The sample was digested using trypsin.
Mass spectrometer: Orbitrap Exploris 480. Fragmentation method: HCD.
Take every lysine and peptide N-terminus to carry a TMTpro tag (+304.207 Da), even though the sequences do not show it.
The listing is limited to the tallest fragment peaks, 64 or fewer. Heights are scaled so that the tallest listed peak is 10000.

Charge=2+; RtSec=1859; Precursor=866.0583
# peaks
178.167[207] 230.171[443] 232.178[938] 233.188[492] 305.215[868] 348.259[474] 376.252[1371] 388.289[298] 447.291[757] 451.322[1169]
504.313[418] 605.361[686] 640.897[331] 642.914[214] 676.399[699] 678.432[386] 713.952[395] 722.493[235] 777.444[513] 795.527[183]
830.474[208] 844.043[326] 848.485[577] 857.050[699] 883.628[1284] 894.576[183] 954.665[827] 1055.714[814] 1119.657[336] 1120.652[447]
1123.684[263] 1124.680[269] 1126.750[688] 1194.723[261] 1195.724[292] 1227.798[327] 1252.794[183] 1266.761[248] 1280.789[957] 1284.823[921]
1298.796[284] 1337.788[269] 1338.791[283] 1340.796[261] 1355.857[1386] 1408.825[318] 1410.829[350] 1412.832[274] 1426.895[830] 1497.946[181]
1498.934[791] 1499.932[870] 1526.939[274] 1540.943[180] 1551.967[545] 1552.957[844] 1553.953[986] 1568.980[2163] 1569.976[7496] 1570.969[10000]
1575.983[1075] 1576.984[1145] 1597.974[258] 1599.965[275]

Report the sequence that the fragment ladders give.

Precursor at m/z 866.0583 and 2+, hence neutral mass 1730.102 Da.

We read the y series from the C-terminus, starting from water plus a proton (19.018):
y1 451.322: +432.304 = K(+304.21)
y2 883.628: +432.306 = K(+304.21)
y3 954.665: +71.037 = A
y4 1055.714: +101.049 = T
y5 1126.750: +71.036 = A
y6 1227.798: +101.048 = T
y7 1284.823: +57.025 = G
y8 1355.857: +71.034 = A
Remaining mass between the last y ion and MH+: 375.25 = A with the terminal +304.21

We read the b series from the N-terminus, starting from a proton (1.007):
b1 376.252: +375.245 = A with the terminal +304.21
b2 447.291: +71.039 = A
b3 504.313: +57.022 = G
b4 605.361: +101.048 = T
b5 676.399: +71.038 = A
b6 777.444: +101.045 = T
b7 848.485: +71.041 = A
b8 1280.789: +432.304 = K(+304.21)
MH+ less water exceeds the last b ion by 432.31, corresponding to K(+304.21)

The peptide matched here is AAGTATAKK; its mass is calculated as 1730.087 Da.

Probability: 99%
Fragment ions: 451.322 y1 | 883.628 y2 | 954.665 y3 | 1055.714 y4 | 1126.750 y5 | 1227.798 y6 | 1284.823 y7 | 642.914 y7(2+) | 1355.857 y8 | 678.432 y8(2+) | 376.252 b1 | 447.291 b2 | 504.313 b3 | 605.361 b4 | 676.399 b5 | 777.444 b6 | 848.485 b7 | 1280.789 b8 | 640.897 b8(2+) | 830.474 b7-H2O | 348.259 a1 | 1252.794 a8 | 857.050 parent-H2O(2+) | 305.215 cleaved tag